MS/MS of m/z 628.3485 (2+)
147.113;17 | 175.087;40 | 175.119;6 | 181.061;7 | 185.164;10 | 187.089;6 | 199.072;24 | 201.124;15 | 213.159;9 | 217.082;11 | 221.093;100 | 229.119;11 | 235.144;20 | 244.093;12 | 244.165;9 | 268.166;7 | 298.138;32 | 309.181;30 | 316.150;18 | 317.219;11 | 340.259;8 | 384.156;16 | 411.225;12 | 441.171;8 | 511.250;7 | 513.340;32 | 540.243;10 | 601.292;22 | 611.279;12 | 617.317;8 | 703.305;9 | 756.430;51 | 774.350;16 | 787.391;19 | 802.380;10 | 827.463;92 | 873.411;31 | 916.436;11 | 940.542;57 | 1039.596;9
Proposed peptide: ESVLANEPVAVK [99%]
Modified residues: none
Elemental formula: C55H94N14O19
Theoretical neutral mass: 1254.6820 Da
Intensity explained: 47%
Backbone bonds with an ion: 7 of 11
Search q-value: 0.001
Protein: Probable alpha,alpha-trehalose-phosphate synthase [UDP-forming] 7 (TPS7, Q9LMI0)
Termini: one end was not made by the enzyme
Order not shown by the fragments: E1-S2, N6-E7, P8-V9, A10-V11
Identified fragments: y1 at 147.113 | int. VL-CO at 185.164 | b2-H2O at 199.072 | int. VL at 213.159 | b2 at 217.082 | int. NE at 244.093 | int. PVA at 268.166 | b3-H2O at 298.138 | b3 at 316.150 | y3 at 317.219 | b4-H2O at 411.225 | y5 at 513.340 | y7 at 756.430 | y8 at 827.463 | y9 at 940.542

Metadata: Sample organism: Arabidopsis thaliana. The study maps the protein interaction landscape of the plant SnRK1 kinase complex in Arabidopsis. This part holds affinity purification–mass spectrometry runs of GSrhino-tagged SnRK1 subunits and interactors, expressed in cell cultures or seedlings, with some experiments using DSP cross-linking or digitonin. The protease used was trypsin.